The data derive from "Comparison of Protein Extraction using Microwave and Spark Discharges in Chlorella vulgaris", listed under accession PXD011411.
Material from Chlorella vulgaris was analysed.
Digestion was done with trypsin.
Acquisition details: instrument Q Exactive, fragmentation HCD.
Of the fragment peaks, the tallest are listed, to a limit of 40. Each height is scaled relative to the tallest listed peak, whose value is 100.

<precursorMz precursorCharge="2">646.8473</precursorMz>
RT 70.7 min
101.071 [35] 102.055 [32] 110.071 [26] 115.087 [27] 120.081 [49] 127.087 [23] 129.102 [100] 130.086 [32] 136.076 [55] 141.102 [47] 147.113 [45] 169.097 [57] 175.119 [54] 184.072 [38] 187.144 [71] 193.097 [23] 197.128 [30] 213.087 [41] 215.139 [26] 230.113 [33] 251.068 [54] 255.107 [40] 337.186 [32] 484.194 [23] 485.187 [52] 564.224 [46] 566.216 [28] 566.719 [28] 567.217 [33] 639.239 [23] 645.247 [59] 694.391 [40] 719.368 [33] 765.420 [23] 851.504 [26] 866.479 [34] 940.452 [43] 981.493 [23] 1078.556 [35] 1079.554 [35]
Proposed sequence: TLPDTAGIVYSR
Match probability: 99%
Mods: none | Formula: C57H93N15O19 | Calculated mass: 1291.6772 Da | Share of listed intensity explained: 30% | Bond coverage: 6 of 11 | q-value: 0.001 | Neutral mass: 1291.680 Da
Annotated peaks: 187.144: a(2), 136.076: imm Y, 175.119: y(1), 694.391: y(6), 1079.554: y(10)+i, 1078.556: y(10), 866.479: y(8), 230.113: internal-TAG, 197.128: b(2)-18, 215.139: b(2), 765.420: y(7), 981.493: y(9)